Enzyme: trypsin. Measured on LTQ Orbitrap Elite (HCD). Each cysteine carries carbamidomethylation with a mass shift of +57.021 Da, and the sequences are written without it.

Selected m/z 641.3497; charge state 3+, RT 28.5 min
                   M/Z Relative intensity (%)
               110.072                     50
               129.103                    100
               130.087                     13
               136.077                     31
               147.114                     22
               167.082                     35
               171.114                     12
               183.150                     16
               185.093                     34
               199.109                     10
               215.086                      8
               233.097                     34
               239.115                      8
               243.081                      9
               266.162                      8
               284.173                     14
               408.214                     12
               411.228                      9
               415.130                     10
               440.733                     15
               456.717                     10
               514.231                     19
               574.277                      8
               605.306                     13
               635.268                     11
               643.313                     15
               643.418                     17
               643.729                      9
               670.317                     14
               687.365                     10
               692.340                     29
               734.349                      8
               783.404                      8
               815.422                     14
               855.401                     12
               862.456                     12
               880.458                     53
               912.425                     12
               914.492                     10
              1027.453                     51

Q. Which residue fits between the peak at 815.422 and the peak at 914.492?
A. They sit 99.070 apart, and that matches valine (V) (residue mass 99.068).

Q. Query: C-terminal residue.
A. K, lysine.

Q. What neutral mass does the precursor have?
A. Neutral mass: 1921.027 Da; formula: (m/z − 1.00728) × 3.

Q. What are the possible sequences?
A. TPTHHLQVKPIEEQHK
Assignment confidence: 99%
Not ruled out: n/a

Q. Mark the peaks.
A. 110.072: imm H, 129.103: y1-H2O, 130.087: y1-NH3, 147.114: y1, 171.114: a2, 199.109: b2, 266.162: y2-H2O, 284.173: y2, 408.214: b7^2, 440.733: y7^2, 574.277: b5, 670.317: y5, 687.365: b6, 734.349: internal PIEEQH, 783.404: y6, 815.422: b7, 880.458: y7, 914.492: b8

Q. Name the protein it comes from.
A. Oxysterol-binding protein (OSH4, A0A1D8PHG1), residues 298 to 313.